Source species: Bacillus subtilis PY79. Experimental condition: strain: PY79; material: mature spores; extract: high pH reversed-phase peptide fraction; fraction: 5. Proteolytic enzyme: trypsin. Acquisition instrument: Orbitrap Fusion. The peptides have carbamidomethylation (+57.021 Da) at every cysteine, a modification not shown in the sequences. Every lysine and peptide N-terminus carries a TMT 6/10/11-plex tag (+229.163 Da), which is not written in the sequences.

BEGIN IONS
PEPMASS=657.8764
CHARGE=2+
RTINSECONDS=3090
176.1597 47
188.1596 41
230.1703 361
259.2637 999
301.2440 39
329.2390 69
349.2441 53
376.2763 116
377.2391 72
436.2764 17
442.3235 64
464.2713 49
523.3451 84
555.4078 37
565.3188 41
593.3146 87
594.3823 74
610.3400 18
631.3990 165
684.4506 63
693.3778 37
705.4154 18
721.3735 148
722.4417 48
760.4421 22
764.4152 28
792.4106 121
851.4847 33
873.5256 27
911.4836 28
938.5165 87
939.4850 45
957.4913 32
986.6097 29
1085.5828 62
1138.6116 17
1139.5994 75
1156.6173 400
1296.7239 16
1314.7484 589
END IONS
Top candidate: FSEQAFK
Match confidence: 0.99
Alternatives: none in contention
PTMs: only the fixed ones | Monoisotopic mass: 1313.7385 Da | Precursor error: -0.2 ppm | Explained intensity: 49% | Protein: Poly(glycerol-phosphate) alpha-glucosyltransferase (tagE, P13484) | Neutral mass: 1313.738 Da
Annotated peaks:
ion	m/z
y1	376.28
y2	523.35
y3	594.38
y4	722.44
y5	851.48
y6	938.52
b1	377.24
b2	464.27
b3	593.31
b4	721.37
b5	792.41
b6	939.49
y4-NH3	705.42
a1	349.24
a2	436.28
a3	565.32
a4	693.38
a5	764.42
a6	911.48
precursor	1314.75
whole tag	230.17